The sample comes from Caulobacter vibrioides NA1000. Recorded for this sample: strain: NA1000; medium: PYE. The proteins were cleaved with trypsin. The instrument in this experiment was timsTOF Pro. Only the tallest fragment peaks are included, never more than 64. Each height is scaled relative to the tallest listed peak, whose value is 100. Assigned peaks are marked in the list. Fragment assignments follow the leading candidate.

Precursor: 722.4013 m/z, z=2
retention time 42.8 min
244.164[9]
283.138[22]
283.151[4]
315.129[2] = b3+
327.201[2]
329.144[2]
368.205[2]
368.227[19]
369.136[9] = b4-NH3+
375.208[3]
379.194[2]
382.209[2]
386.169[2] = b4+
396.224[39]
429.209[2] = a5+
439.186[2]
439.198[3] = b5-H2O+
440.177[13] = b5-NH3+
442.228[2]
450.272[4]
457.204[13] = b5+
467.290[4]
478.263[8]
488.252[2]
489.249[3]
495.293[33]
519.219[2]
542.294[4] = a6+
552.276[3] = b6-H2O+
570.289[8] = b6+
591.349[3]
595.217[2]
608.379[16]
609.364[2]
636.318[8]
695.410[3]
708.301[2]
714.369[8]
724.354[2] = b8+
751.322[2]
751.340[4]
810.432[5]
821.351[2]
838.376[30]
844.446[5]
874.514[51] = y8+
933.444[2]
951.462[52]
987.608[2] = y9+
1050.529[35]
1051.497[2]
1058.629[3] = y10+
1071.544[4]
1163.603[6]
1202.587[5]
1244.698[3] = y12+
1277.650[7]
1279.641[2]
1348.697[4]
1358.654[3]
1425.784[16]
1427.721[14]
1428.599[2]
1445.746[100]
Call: QADAAIPGGLYVLR (good, 90%)
Mods: none | Molecular formula: C65H106N18O19 | Bond coverage: 6 of 13 | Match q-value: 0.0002 | Protein: SAM-dependent methyltransferase (CCNA_02530, A0A0H3CA07)